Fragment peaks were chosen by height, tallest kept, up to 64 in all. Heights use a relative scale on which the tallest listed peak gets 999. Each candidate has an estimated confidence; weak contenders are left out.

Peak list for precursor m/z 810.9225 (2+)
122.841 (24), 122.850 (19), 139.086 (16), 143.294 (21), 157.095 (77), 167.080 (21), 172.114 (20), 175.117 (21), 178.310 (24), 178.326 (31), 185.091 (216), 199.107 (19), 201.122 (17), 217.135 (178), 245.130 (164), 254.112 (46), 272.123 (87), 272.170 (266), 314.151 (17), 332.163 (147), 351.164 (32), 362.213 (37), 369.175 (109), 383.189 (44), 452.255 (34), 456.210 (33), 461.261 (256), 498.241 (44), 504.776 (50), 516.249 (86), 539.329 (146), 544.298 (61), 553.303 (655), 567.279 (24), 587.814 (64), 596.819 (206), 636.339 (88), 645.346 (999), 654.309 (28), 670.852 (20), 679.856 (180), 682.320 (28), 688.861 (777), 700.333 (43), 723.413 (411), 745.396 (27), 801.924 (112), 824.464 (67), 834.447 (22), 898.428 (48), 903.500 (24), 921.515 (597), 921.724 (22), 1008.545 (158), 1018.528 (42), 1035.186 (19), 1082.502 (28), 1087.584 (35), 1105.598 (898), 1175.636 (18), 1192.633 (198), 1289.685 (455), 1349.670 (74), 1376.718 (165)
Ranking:
* MLSPSPSPTPSPGIPR [confident]
Error: -2.3 ppm | Intensity explained: 95% | Bond coverage: 12 of 15 | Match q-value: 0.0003 | Neutral mass: 1619.830 Da
Marked peaks: 157.095 int. SP-CO | 167.080 int. SP-H2O | 175.117 y1 | 185.091 int. SP | 199.107 int. PT | 201.122 int. LS | 217.135 a2 | 245.130 b2 | 254.112 int. SPS-H2O | 272.123 int. SPS | 272.170 y2 | 314.151 b3-H2O | 332.163 b3 | 369.175 int. SPSP | 383.189 int. PSPT | 452.255 y9-H2O^2+ | 461.261 y9^2+ | 498.241 b5-H2O | 504.776 y10^2+ | 516.249 b5 | 539.329 y5 | 544.298 y11-H2O^2+ | 553.303 y11^2+ | 567.279 int. PSPSPT | 587.814 y12-H2O^2+ | 596.819 y12^2+ | 636.339 y13-H2O^2+ | 645.346 y13^2+ | 679.856 y14-H2O^2+ | 682.320 b7-H2O | 688.861 y14^2+ | 700.333 b7 | 723.413 y7 | 745.396 y15^2+ | 801.924 prec-H2O^2+ | 824.464 y8 | 898.428 b9 | 903.500 y9-H2O | 921.515 y9 | 1008.545 y10 | 1087.584 y11-H2O | 1105.598 y11 | 1192.633 y12 | 1289.685 y13 | 1349.670 b14 | 1376.718 y14

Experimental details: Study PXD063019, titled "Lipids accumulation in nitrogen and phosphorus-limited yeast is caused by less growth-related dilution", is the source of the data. Species in the dataset: Yarrowia lipolytica and Rhodotorula toruloides. The digest was prepared with trypsin. Tandem mass spectra were obtained by HCD.